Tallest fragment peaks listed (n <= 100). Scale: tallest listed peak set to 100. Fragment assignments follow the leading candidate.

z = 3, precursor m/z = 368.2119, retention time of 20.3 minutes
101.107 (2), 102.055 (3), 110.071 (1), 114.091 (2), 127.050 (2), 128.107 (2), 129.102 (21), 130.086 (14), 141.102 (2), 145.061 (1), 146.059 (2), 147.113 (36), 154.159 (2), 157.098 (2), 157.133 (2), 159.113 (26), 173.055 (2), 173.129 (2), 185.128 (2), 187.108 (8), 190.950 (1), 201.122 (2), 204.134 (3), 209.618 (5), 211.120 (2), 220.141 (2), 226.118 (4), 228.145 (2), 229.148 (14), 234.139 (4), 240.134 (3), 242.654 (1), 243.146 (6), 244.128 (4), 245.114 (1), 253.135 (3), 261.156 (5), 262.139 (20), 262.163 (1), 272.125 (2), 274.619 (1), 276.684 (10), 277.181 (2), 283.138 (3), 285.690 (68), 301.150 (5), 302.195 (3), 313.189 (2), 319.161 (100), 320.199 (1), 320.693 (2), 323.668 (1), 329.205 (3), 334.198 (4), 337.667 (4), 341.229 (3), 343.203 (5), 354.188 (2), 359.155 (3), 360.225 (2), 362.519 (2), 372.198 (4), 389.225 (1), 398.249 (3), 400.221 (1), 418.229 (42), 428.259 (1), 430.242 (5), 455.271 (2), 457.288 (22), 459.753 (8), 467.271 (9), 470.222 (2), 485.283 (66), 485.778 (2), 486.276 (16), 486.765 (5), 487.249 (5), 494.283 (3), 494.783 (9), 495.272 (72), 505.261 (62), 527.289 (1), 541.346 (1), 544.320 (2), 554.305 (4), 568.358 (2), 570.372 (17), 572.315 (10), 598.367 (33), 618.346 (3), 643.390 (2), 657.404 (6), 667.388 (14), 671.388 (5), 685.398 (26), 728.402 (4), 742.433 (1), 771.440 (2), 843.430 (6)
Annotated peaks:
Imm-K: 101.107
internal-GS-H2O: 127.050
y1-H2O: 129.102
y1-NH3: 130.086
internal-GS: 145.061
y1: 147.113
internal-VG: 157.098
a2: 157.133
internal-SV-CO: 159.113
internal-GD: 173.055
internal-SL-CO: 173.129
b2: 185.128
internal-SV: 187.108
internal-SL: 201.122
y4++: 209.618
internal-AR: 228.145
b5-H2O++: 234.139
b5++: 243.146
y2-H2O: 244.128
y2-NH3: 245.114
y5++: 253.135
y2: 262.139
internal-VGD: 272.125
y3-H2O: 301.150
y3: 319.161
b7-H2O++: 334.198
b3: 341.229
b7++: 343.203
internal-SVGD: 359.155
internal-ARGS: 372.198
b4: 398.249
y4-H2O: 400.221
y4: 418.229
a5: 457.288
y9++: 459.753
b5-H2O: 467.271
b5: 485.283
y5-H2O: 487.249
y10++: 495.272
y5: 505.261
a6: 570.372
b6: 598.367
y6: 618.346
a7: 657.404
b7-H2O: 667.388
b7: 685.398
Shortlist: {"LARGSLSVGDK": 0.99}
Molecular formula: C46H83N15O16; Monoisotopic mass: 1101.6142 Da; Precursor error: -0.3 ppm; Intensity explained: 74%; From protein: Prostacyclin synthase (PTGIS, Q16647); Order not fixed by the main ion series: none

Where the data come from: The origin of the sample is Homo sapiens. Protease: trypsin. The spectra were recorded with HCD fragmentation.